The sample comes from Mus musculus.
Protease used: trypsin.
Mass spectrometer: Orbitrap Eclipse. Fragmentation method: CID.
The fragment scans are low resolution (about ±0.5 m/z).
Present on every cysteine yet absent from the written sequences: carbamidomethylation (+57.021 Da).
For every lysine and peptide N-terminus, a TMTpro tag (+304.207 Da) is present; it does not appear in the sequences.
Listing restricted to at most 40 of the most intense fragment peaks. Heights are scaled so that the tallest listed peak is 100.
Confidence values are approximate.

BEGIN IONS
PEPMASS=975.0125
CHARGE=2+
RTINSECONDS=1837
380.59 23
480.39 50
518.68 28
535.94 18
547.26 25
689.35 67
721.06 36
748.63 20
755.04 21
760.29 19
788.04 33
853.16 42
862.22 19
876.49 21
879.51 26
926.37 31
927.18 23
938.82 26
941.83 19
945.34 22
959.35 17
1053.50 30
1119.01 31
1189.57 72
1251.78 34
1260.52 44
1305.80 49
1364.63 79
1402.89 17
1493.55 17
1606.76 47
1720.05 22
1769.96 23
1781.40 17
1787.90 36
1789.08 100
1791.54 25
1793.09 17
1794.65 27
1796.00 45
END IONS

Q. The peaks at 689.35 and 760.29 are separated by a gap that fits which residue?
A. The residue matching the gap of 70.94 is alanine (A), residue mass 71.04.

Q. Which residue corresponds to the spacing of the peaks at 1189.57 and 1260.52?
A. It works out to 70.95, which fits alanine (A) (residue mass 71.04).

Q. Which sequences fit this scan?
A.
#1 GQGAAAAQQGGYEIPAR 0.99

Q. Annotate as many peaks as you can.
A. 547.26 (b3); 689.35 (b5); 760.29 (b6); 862.22 (y8); 959.35 (b8); 1189.57 (y11); 1260.52 (y12); 1364.63 (b12); 1493.55 (b13); 1606.76 (b14)